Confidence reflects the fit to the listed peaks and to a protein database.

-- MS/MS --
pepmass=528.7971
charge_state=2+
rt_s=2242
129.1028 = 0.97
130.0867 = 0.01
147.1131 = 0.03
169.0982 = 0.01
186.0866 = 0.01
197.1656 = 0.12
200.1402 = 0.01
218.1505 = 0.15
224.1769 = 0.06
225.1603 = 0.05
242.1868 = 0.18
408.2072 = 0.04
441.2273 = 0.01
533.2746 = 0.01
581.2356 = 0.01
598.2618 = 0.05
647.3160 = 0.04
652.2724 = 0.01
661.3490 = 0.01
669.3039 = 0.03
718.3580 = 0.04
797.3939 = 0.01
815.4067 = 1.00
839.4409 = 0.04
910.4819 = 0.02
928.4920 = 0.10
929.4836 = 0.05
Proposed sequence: KLPANWEAK
Confidence in the match: firm, 99%
Formula: C49H77N13O13
Calculated mass: 1055.5764 Da
Mass error: +3.1 ppm
Share of listed intensity explained: 93%
Protein match: Pre-mRNA-splicing factor SYF2 (SYF2, O95926)
Location: 63-71
Organism: Homo sapiens
Marked peaks: 129.1028 (y1-H2O) | 130.0867 (y1-NH3) | 147.1131 (y1) | 169.0982 (int(PA)) | 186.0866 (int(AN)) | 200.1402 (y2-H2O) | 218.1505 (y2) | 224.1769 (b2-H2O) | 225.1603 (b2-NH3) | 242.1868 (b2) | 408.2072 (y7++) | 533.2746 (y4) | 598.2618 (int(PANWE)) | 647.3160 (y5) | 669.3039 (int(PANWEA)) | 718.3580 (y6) | 797.3939 (y7-H2O) | 815.4067 (y7) | 839.4409 (b7) | 910.4819 (b8) | 928.4920 (y8)

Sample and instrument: The sample was sourced from Homo sapiens. Precursor fragmentation: HCD.